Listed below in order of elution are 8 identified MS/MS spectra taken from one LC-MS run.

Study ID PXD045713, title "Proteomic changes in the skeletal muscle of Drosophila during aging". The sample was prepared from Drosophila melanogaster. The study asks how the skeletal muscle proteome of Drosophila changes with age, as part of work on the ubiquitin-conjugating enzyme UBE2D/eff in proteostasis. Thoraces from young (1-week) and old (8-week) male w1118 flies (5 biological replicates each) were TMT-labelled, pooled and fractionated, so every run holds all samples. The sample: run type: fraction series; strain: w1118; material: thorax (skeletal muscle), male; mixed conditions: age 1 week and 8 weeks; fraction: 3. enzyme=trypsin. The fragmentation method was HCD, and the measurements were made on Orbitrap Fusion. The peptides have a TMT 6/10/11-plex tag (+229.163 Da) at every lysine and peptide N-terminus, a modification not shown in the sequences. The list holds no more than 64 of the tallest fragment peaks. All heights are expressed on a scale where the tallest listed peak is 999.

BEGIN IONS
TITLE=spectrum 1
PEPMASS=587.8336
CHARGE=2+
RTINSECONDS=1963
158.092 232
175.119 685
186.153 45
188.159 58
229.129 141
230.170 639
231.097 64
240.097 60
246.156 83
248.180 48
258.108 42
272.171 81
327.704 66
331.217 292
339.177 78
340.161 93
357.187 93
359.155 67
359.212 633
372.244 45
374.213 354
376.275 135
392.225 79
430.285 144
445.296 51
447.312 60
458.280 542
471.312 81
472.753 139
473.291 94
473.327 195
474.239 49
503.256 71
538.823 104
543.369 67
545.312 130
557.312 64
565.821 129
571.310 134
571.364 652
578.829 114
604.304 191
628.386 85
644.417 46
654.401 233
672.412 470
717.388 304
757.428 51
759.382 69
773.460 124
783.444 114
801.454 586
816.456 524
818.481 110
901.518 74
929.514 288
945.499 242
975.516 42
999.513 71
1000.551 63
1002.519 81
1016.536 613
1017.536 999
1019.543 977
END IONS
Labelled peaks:
m/z 158.092: y1-NH3
m/z 175.119: y1
m/z 229.129: y2-NH3
m/z 230.170: tag ion
m/z 231.097: int. TE
m/z 240.097: int. EQ-H2O
m/z 246.156: y2
m/z 258.108: int. EQ
m/z 331.217: a1
m/z 357.187: y3-NH3
m/z 359.155: int. TEQ
m/z 359.212: b1
m/z 374.213: y3
m/z 430.285: a2
m/z 458.280: b2
m/z 503.256: y4
m/z 543.369: a3
m/z 571.364: b3
m/z 578.829: prec-H2O++
m/z 604.304: y5
m/z 644.417: a4
m/z 654.401: b4-H2O
m/z 672.412: b4
m/z 717.388: y6
m/z 773.460: a5
m/z 783.444: b5-H2O
m/z 801.454: b5
m/z 816.456: y7
m/z 901.518: a6
m/z 929.514: b6
m/z 1000.551: b7
Top hit: EVLTEQAR [99%]
Precursor neutral mass: 1173.653 Da

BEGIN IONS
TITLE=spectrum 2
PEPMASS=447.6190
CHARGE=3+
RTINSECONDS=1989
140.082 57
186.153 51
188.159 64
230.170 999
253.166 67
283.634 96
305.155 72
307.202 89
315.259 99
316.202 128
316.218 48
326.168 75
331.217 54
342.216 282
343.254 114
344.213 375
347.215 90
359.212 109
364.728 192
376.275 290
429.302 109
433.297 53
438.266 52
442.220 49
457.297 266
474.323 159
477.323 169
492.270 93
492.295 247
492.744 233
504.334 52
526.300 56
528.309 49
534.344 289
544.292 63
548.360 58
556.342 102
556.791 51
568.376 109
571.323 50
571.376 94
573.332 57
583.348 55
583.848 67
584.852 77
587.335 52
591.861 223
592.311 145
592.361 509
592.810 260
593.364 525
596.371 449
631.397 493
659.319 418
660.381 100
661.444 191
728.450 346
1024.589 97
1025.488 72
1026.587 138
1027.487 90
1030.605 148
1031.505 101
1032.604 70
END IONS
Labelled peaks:
m/z 230.170: tag ion
m/z 307.202: b3++
m/z 316.202: y4++
m/z 316.218: a1
m/z 344.213: b1
m/z 347.215: b4-NH3++
m/z 364.728: y5++
m/z 376.275: y1
m/z 429.302: a2
m/z 457.297: b2
m/z 477.323: y2
m/z 534.344: y3
m/z 596.371: b3-NH3
m/z 631.397: y4
m/z 728.450: y5
Top hit: NLRPPGTK [99%]
Precursor neutral mass: 1339.835 Da

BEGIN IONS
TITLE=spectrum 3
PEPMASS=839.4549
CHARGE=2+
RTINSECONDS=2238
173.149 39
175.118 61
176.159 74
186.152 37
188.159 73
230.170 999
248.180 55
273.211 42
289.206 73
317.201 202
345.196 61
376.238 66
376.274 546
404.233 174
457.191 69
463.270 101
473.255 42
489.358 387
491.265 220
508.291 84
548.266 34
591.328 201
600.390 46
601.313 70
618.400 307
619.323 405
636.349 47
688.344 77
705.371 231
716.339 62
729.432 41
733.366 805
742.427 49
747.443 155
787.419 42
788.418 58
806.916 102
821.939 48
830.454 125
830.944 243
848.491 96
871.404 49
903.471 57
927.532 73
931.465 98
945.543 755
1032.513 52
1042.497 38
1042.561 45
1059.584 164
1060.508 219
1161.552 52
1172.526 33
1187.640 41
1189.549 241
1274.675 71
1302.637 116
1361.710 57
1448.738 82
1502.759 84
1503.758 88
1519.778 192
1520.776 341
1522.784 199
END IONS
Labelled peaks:
m/z 230.170: tag ion
m/z 289.206: a1
m/z 317.201: b1
m/z 376.238: a2
m/z 376.274: y1
m/z 404.233: b2
m/z 457.191: int. PTEE
m/z 463.270: a3
m/z 473.255: b3-H2O
m/z 489.358: y2
m/z 491.265: b3
m/z 591.328: a4
m/z 600.390: y3-H2O
m/z 601.313: b4-H2O
m/z 618.400: y3
m/z 619.323: b4
m/z 705.371: a5
m/z 716.339: b5-NH3
m/z 729.432: y4-H2O
m/z 733.366: b5
m/z 747.443: y4
m/z 830.454: prec-H2O++
m/z 830.944: prec-NH3++
m/z 848.491: y5
m/z 903.471: a7
m/z 927.532: y6-H2O
m/z 931.465: b7
m/z 945.543: y6
m/z 1032.513: a8
m/z 1042.497: b8-H2O
m/z 1042.561: y7-NH3
m/z 1059.584: y7
m/z 1060.508: b8
m/z 1161.552: a9
m/z 1172.526: b9-NH3
m/z 1187.640: y8
m/z 1189.549: b9
m/z 1274.675: y9
m/z 1302.637: b10
m/z 1361.710: y10
Top hit: SSSQNPTEELK [99%]
Precursor neutral mass: 1676.895 Da

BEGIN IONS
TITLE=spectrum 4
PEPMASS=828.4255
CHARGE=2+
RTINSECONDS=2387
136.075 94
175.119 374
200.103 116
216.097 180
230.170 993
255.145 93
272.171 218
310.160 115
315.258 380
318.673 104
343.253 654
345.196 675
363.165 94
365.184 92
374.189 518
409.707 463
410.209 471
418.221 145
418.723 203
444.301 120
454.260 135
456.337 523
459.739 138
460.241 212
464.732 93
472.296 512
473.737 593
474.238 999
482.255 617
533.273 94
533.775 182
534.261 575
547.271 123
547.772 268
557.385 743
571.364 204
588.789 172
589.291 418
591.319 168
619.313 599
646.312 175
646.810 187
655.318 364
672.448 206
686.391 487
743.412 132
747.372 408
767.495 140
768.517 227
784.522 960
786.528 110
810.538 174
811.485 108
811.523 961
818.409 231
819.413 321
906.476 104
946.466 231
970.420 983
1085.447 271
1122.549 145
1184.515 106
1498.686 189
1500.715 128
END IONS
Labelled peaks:
m/z 136.075: immonium Y
m/z 175.119: y1
m/z 230.170: tag ion
m/z 345.196: b1
m/z 418.723: y8-H2O++
m/z 474.238: b2
m/z 819.413: prec-H2O++
m/z 946.466: b7
Top hit: DELTNGSYTATVR [90%]
Precursor neutral mass: 1654.836 Da

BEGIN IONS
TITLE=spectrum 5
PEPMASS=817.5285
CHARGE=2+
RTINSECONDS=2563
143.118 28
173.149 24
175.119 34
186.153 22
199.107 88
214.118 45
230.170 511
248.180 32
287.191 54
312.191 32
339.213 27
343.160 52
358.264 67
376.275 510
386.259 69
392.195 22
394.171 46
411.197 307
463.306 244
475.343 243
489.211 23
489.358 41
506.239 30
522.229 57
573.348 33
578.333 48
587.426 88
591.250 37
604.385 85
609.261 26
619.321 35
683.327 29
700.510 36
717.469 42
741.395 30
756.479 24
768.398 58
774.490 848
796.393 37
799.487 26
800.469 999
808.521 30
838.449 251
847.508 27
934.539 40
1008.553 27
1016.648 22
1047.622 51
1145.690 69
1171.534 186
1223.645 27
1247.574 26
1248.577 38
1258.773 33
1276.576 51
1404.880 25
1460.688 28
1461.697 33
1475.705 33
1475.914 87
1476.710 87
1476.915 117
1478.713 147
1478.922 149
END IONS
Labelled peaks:
m/z 230.170: tag ion
m/z 358.264: y1-H2O
m/z 376.275: y1
m/z 489.358: y2
m/z 573.348: b6++
m/z 587.426: b1
m/z 700.510: b2
m/z 808.521: prec-H2O++
m/z 847.508: y5
m/z 934.539: y6
m/z 1016.648: b5
m/z 1047.622: y7
m/z 1145.690: b6
m/z 1258.773: b7
Top hit: KLSTQEIK [90%]
Precursor neutral mass: 1633.042 Da

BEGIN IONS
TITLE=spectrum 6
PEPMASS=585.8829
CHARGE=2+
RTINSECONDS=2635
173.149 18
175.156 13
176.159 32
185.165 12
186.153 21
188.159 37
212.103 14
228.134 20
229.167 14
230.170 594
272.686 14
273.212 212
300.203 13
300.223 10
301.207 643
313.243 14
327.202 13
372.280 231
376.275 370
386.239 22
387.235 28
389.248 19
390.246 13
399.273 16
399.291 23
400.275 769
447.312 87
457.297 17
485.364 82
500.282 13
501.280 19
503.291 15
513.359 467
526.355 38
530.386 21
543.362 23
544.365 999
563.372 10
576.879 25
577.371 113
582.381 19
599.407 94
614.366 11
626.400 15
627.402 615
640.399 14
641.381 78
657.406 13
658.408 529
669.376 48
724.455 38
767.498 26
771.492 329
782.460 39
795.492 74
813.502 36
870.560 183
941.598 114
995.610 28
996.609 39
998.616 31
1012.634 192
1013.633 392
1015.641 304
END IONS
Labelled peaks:
m/z 212.103: int. NP
m/z 228.134: int. IN
m/z 230.170: tag ion
m/z 273.212: a1
m/z 301.207: b1
m/z 327.202: int. VIN
m/z 372.280: a2
m/z 376.275: y1
m/z 400.275: b2
m/z 447.312: y2
m/z 485.364: a3
m/z 513.359: b3
m/z 526.355: y3-H2O
m/z 544.365: y3
m/z 576.879: prec-H2O++
m/z 577.371: prec-NH3++
m/z 599.407: a4
m/z 627.402: b4
m/z 640.399: y4-H2O
m/z 641.381: y4-NH3
m/z 658.408: y4
m/z 724.455: b5
m/z 767.498: a6
m/z 771.492: y5
m/z 795.492: b6
m/z 870.560: y6
Top hit: AVINPAK [99%]
Precursor neutral mass: 1169.751 Da

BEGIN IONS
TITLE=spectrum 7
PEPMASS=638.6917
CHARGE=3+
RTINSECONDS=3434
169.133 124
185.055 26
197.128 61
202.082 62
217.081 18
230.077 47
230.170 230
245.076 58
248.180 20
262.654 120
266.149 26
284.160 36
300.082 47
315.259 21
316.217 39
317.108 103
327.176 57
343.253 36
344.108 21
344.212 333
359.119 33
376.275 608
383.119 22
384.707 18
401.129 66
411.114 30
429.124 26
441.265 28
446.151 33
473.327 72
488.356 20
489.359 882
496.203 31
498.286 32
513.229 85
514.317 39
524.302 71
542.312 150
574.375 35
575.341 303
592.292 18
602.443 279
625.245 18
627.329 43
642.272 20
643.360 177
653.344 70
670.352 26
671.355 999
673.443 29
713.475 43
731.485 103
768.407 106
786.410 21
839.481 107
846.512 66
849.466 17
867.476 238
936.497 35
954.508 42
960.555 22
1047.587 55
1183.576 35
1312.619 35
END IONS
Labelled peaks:
m/z 169.133: int. PV-CO
m/z 197.128: int. PV
m/z 202.082: int. SN
m/z 217.081: int. DE-CO
m/z 230.077: int. ND
m/z 230.170: tag ion
m/z 245.076: int. DE
m/z 266.149: int. PVS-H2O
m/z 284.160: int. PVS
m/z 316.217: a1
m/z 317.108: int. SND
m/z 344.212: b1
m/z 359.119: int. NDE
m/z 376.275: y1
m/z 441.265: b2
m/z 446.151: int. SNDE
m/z 489.359: y2
m/z 513.229: int. PVSND
m/z 514.317: a3
m/z 524.302: y7++
m/z 542.312: b3
m/z 602.443: y3
m/z 642.272: int. PVSNDE
m/z 643.360: a4
m/z 653.344: b4-H2O
m/z 671.355: b4
m/z 713.475: y4-H2O
m/z 731.485: y4
m/z 768.407: b5
m/z 839.481: a6
m/z 846.512: y5
m/z 849.466: b6-H2O
m/z 867.476: b6
m/z 936.497: b7-H2O
m/z 954.508: b7
m/z 960.555: y6
m/z 1047.587: y7
m/z 1183.576: b9
m/z 1312.619: b10
Top hit: NPTEPVSNDEIIK [99%]
Precursor neutral mass: 1913.053 Da

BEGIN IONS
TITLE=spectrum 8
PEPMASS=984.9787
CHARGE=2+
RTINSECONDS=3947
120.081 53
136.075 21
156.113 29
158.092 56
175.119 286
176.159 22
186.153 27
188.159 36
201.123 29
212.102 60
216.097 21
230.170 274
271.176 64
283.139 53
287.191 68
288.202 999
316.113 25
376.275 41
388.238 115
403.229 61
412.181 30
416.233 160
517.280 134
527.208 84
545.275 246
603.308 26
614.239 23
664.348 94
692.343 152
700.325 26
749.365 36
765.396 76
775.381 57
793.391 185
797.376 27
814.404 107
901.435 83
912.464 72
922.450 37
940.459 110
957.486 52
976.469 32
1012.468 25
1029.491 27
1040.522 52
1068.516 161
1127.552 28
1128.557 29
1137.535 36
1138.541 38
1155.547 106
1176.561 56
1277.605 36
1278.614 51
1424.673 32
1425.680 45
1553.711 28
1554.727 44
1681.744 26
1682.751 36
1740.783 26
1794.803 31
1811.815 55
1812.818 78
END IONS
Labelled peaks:
m/z 120.081: immonium F
m/z 158.092: y1-NH3
m/z 175.119: y1
m/z 212.102: int. PN
m/z 216.097: int. QS
m/z 230.170: tag ion
m/z 271.176: y2-NH3
m/z 283.139: int. PNA
m/z 287.191: b1
m/z 288.202: y2
m/z 316.113: int. AED
m/z 388.238: a2
m/z 403.229: y3
m/z 412.181: int. PNAE
m/z 416.233: b2
m/z 517.280: a3
m/z 527.208: int. PNAED
m/z 545.275: b3
m/z 603.308: y5
m/z 664.348: a4
m/z 692.343: b4
m/z 700.325: y6-NH3
m/z 765.396: a5
m/z 775.381: b5-H2O
m/z 793.391: b5
m/z 797.376: y7-NH3
m/z 814.404: y7
m/z 901.435: y8
m/z 912.464: a6
m/z 922.450: b6-H2O
m/z 940.459: b6
m/z 976.469: prec-NH3++
m/z 1012.468: y9-NH3
m/z 1029.491: y9
m/z 1040.522: a7
m/z 1068.516: b7
m/z 1127.552: a8
m/z 1128.557: a8 13C
m/z 1137.535: b8-H2O
m/z 1138.541: b8-H2O 13C
m/z 1155.547: b8
m/z 1176.561: y10
m/z 1277.605: y11
m/z 1278.614: y11 13C
m/z 1424.673: y12
m/z 1425.680: y12 13C
m/z 1553.711: y13
m/z 1554.727: y13 13C
m/z 1681.744: b13
m/z 1682.751: y14
Top hit: GEEFTFQSPNAEDIR [99%]
Precursor neutral mass: 1967.943 Da